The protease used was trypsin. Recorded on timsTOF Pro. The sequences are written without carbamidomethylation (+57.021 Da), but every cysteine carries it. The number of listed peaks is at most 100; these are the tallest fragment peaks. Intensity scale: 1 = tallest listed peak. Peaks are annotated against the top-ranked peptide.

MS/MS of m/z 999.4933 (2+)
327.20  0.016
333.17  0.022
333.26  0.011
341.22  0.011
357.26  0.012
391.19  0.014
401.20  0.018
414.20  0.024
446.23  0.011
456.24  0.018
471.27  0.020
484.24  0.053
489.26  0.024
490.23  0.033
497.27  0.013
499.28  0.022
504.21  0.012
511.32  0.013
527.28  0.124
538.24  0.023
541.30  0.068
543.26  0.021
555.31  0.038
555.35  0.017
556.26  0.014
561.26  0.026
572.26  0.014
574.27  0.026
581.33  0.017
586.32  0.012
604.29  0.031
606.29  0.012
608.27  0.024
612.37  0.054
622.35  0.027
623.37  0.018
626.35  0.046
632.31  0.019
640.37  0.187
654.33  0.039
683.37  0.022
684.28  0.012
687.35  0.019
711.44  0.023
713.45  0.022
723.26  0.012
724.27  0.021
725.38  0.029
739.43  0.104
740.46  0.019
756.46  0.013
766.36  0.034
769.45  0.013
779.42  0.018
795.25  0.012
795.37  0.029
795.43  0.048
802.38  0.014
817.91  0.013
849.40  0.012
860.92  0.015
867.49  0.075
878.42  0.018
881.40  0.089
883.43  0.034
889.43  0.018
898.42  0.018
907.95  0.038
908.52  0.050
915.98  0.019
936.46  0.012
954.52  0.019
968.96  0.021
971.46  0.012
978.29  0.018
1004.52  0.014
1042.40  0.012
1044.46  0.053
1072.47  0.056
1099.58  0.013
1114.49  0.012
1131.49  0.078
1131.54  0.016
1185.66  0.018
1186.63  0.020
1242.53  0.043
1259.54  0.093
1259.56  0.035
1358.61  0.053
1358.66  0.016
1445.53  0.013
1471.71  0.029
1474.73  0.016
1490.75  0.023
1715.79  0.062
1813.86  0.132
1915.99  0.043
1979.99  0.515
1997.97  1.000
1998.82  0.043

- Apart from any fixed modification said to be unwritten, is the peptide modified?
  No modifications to list.

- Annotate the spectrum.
  489.26 [y5], 604.29 [y6 +D], 881.40 [y8 +NY], 1044.46 [y9 +Y], 1131.49 [y10 +S], 1259.56 [y11 +Q], 1358.61 [y12 +V], 1471.71 [y13 +L], 1813.86 [y17], 341.22 [b4], 527.28 [b6 +GE], 640.37 [b7 +L], 739.43 [b8 +V], 867.49 [b9 +Q], 954.52 [b10 +S], 1242.53 [y11-17], 849.40 [y16-17^2+], 898.42 [y17-18^2+], 622.35 [b7-18], 1099.58 [b11-18], 499.28 [a6], 612.37 [a7], 711.44 [a8], 1997.97 [prec], 327.20 [internal LVGG]

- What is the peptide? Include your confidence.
  ALVGGELVQSYNYDGVDAK, probability 0.99

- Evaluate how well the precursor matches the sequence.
  Calculation gives m/z 999.4944, hence an error of -1.1 ppm.

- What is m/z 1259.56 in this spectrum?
  m/z 1259.56 is labelled y11, which refers to the last 11 residues (QSYNYDGVDAK), charge 1+.

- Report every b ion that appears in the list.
  b4, b6, b7, b8, b9 and b10.